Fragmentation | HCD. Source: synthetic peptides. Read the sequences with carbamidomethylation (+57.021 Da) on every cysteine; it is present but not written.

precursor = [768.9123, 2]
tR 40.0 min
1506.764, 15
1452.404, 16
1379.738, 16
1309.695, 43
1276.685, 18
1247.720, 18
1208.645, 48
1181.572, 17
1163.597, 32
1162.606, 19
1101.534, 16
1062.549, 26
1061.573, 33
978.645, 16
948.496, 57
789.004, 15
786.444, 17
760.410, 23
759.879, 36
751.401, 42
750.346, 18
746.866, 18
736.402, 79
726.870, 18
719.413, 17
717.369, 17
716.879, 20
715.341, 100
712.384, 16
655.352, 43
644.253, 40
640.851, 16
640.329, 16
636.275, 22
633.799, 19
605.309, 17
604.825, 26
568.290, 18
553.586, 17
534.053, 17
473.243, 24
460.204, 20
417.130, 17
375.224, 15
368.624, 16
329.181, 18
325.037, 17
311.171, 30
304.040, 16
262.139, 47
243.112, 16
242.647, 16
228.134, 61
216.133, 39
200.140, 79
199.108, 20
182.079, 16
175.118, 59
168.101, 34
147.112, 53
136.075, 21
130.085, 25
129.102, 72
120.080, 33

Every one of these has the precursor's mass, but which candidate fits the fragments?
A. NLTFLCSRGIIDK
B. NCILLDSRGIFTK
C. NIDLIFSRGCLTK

NLTFLCSRGIIDK, option A.

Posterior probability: 0.99
What each peak is: a2 (200.140), y1-18 (129.102), b2 (228.134), y8 (948.496), y1 (147.112), y10 (1208.645), y2 (262.139), y11 (1309.695), y11^2 (655.352), y9 (1061.573), immonium F (120.080), b3-18 (311.171), y10^2 (604.825), y1-17 (130.085), precursor-17^2 (760.410), b10 (1162.606), b3 (329.181), y3 (375.224)